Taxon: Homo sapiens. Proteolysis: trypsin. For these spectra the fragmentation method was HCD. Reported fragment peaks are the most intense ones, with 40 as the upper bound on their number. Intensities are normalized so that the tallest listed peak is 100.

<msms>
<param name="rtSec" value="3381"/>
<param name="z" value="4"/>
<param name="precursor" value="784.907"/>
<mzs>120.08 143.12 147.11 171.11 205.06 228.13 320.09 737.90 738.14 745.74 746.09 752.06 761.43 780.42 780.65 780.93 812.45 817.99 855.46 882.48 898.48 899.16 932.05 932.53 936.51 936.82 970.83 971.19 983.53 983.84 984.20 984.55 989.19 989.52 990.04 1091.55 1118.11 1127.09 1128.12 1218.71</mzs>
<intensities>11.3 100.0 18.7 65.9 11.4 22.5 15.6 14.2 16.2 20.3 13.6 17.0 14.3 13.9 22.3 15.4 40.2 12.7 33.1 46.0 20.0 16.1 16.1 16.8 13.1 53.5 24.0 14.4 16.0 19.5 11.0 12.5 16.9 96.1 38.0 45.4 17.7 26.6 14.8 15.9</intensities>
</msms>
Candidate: GLGTDEESILTLLTSRSN[+0.9840]AQRQEISAAFK
ID confidence: 0.35
Other possibilities: GLGTDEESILTLLTSRSNAQRQ[+0.9840]EISAAFK (prob. 0.25); GLGTDEESILTLLTSRSNAQ[+0.9840]RQEISAAFK (prob. 0.25)
The fragments leave the site open.
Organism: Homo sapiens
Observed mass: 3135.599 Da
Interpreted peaks (best match): 120.08 imm. F | 143.12 a2 | 147.11 y1 | 171.11 b2 | 228.13 b3 | 745.74 y20^3+ | 780.65 precursor-17^4+ | 812.45 y22^3+ | 855.46 y23^3+ | 898.48 y24^3+ | 936.82 y25^3+ | 989.52 y27^3+ | 1118.11 y20^2+